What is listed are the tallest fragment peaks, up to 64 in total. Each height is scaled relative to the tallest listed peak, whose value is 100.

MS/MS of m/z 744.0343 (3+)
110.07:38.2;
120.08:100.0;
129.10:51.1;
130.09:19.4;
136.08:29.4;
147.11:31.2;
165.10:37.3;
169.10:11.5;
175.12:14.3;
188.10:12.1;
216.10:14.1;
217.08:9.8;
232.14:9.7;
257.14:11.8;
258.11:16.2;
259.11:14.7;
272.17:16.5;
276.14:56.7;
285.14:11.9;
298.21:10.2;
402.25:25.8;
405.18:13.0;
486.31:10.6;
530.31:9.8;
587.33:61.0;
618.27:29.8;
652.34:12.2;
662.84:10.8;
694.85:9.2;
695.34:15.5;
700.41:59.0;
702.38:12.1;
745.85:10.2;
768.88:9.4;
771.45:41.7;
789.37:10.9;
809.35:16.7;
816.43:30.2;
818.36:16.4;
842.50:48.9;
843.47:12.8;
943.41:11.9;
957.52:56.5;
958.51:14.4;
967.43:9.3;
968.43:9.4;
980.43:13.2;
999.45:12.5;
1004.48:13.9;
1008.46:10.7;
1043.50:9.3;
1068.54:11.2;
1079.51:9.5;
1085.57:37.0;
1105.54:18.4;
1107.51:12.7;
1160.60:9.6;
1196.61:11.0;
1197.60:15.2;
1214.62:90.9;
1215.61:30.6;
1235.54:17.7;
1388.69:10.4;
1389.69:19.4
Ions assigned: 110.07 [imm(H)], 120.08 [imm(F)], 129.10 [y1-H2O], 130.09 [y1-NH3], 147.11 [y1], 169.10 [b2-H2O], 652.34 [y5], 694.85 [y13(2+)], 695.34 [b6], 1004.48 [y9], 1105.54 [y10], 1388.69 [y13]
Candidates: {"VSEELHFPSVTSGAHDDFKK": "90%"}
Calculated monoisotopic mass: 2229.0702 Da
Mass error: +4.9 ppm
Bond coverage: 6 of 19
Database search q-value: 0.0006
Protein: Mitochondrial inner membrane m-AAA protease component YTA10 (AFG3, P39925)
Position in protein: 618-637

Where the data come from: Source species: Saccharomyces cerevisiae. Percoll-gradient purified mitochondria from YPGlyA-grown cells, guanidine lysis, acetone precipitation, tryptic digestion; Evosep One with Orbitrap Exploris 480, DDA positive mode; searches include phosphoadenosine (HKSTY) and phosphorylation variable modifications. Sample conditions: material: mitochondria; genotype: fmp40 deletion; method: Orbitrap Exploris 480, DDA positive mode. Proteolytic enzyme: trypsin. Fragmentation technique: HCD.